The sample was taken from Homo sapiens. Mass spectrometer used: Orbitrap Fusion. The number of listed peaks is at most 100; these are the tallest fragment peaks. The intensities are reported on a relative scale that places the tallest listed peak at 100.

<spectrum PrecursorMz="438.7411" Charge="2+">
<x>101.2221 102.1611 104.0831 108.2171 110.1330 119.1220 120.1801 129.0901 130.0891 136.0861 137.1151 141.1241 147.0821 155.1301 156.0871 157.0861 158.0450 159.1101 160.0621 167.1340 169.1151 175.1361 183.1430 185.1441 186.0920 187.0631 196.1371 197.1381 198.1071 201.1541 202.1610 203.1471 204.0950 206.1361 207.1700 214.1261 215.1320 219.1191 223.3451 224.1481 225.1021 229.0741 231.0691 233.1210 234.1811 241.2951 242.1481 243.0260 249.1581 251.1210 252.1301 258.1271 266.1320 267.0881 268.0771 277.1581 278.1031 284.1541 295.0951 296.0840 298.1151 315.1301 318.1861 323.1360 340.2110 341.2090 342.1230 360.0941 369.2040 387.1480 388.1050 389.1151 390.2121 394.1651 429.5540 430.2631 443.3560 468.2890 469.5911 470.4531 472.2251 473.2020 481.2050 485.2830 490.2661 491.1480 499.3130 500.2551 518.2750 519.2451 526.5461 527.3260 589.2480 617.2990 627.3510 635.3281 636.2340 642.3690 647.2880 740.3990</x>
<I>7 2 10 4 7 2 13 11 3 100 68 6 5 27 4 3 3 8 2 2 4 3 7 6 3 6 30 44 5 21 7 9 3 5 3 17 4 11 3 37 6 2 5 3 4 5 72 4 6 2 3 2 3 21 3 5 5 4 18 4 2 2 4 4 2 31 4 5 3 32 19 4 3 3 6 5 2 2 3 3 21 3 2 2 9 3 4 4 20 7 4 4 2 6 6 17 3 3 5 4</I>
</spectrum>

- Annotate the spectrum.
  y(1) 155.13 | b(2) 242.15 | b(5) 635.33 | y(1)-H2O 137.12 | b(2)-H2O 224.15 | b(4)-NH3 519.25 | b(5)-H2O 617.30

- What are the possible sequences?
  QLYMVSK[+8.0142]
Estimated probability: 98%

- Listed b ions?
  b2 and b5.